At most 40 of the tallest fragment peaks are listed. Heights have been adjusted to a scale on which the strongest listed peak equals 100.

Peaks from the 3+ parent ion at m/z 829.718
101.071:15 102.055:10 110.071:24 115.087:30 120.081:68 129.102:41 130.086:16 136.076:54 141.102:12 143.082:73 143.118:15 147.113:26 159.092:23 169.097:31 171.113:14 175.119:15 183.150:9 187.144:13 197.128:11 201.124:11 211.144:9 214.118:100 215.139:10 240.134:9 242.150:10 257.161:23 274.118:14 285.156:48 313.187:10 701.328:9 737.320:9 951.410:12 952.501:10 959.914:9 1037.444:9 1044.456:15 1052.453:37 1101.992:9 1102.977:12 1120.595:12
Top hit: AAAAVGQSGLMSLYDAMFAQYGVK + a calcium ion in place of two protons (+37.947 Da) (site open)
How sure: 0.40
Annotated peaks:
101.071 15 Q immonium
102.055 10 unknown
110.071 24 unknown
115.087 30 a2+
120.081 68 F immonium
129.102 41 y1-H2O+
130.086 16 y1-NH3+
136.076 54 Y immonium
141.102 12 unknown
143.082 73 b2+
143.118 15 int. AV-CO
147.113 26 y1+
159.092 23 unknown
169.097 31 unknown
171.113 14 int. AV
175.119 15 unknown
183.150 9 unknown
187.144 13 unknown
197.128 11 unknown
201.124 11 int. SL
211.144 9 unknown
214.118 100 b3+
215.139 10 unknown
240.134 9 unknown
242.150 10 int. AAV
257.161 23 a4+
274.118 14 unknown
285.156 48 b4+
313.187 10 int. AAAV
701.328 9 unknown
737.320 9 unknown
951.410 12 y17-NH3++
952.501 10 unknown
959.914 9 y17++
1037.444 9 unknown
1044.456 15 unknown
1052.453 37 y19++
1101.992 9 y20++
1102.977 12 unknown
1120.595 12 unknown

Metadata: Digested with trypsin. Mass spectrometer Q Exactive Plus, fragmentation HCD.